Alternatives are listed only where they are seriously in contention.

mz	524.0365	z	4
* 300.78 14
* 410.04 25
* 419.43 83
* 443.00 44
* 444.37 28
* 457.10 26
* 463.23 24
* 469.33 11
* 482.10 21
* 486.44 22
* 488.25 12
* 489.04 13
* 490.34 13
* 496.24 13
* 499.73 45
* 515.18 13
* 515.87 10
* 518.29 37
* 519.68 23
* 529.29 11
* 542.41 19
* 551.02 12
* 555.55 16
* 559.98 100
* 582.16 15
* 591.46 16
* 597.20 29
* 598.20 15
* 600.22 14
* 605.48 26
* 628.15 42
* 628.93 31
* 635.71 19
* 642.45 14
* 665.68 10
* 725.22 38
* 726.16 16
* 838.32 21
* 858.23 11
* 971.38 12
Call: (tmt)-RAQLADSFHLQQFFR
How sure: 0.99
Next best: none in contention
Modifications: a TMT 6/10/11-plex tag on the N-terminus
Chemical formula: C93[13C]4H146N27[15N]O24
Precursor error: -0.0 ppm
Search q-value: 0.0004
Protein match: Spectrin alpha chain, non-erythrocytic 1 (Sptan1, P16546)
Precursor neutral mass: 2092.117 Da
Fragment assignments: 559.98 = b8^2+ | 419.43 = b9^3+ | 499.73 = b11^3+ | 443.00 = b6^2+ | 628.15 = b9^2+ | 725.22 = y5 | 597.20 = y4 | 457.10 = b2 | 605.48 = y9^2+ | 519.68 = precursor-H2O^4+ | 486.44 = b7^2+ | 838.32 = y6 | 542.41 = b12^3+ | 591.46 = b13^3+ | 726.16 = y5 isotope | 598.20 = y4 isotope | 488.25 = y7^2+ | 971.38 = b7 | 469.33 = y3

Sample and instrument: Taxon: Mus musculus. The peptides come from proteins digested with trypsin. The data were collected using CID fragmentation. Fragments were measured at unit resolution, so match them within 0.5 m/z.